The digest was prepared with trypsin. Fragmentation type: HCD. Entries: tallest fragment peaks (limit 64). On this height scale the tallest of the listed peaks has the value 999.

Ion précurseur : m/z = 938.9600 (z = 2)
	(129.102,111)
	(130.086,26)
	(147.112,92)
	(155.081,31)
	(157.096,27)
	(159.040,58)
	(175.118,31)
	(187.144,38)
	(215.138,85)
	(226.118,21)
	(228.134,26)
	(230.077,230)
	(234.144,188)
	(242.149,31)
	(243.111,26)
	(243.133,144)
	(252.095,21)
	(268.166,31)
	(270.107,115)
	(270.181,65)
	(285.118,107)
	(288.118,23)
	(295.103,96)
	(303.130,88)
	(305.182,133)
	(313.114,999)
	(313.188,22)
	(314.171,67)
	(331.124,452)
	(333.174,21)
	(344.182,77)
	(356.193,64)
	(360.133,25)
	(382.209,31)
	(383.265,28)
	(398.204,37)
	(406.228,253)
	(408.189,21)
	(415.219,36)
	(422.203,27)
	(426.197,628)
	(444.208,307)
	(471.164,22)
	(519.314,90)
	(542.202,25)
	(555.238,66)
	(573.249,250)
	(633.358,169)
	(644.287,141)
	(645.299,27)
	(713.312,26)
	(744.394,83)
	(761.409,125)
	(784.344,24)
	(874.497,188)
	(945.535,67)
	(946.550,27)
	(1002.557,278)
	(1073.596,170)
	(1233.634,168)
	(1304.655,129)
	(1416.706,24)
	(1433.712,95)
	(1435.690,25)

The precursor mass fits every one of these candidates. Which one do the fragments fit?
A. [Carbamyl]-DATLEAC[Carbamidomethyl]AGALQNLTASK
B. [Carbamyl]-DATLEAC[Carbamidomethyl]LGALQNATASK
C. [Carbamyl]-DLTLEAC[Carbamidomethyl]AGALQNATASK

[Carbamyl]-DATLEAC[Carbamidomethyl]AGALQNLTASK, choice A. Number of matched b and y ions: 20 for A, 14 for B and 5 for C.

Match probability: 99%
Ion assignments: {"y1-H2O": 129.102, "y1-NH3": 130.086, "y1": 147.112, "b1": 159.040, "int. TL-CO": 187.144, "int. TL": 215.138, "int. NL": 228.134, "b2": 230.077, "y2": 234.144, "int. LQ": 242.149, "int. LE": 243.133, "a3": 303.130, "y3": 305.182, "b3-H2O": 313.114, "int. ALQ": 313.188, "int. LEA": 314.171, "b3": 331.124, "int. TLE": 344.182, "int. LQN": 356.193, "int. AC[Carbamidomethyl]AG": 360.133, "y4": 406.228, "int. ATLE": 415.219, "b4-H2O": 426.197, "b4": 444.208, "y5": 519.314, "b5-H2O": 555.238, "b5": 573.249, "y6": 633.358, "b6": 644.287, "y7-NH3": 744.394, "y7": 761.409, "y8": 874.497, "y9": 945.535, "y10": 1002.557, "y11": 1073.596, "y12": 1233.634, "y13": 1304.655, "y14": 1433.712}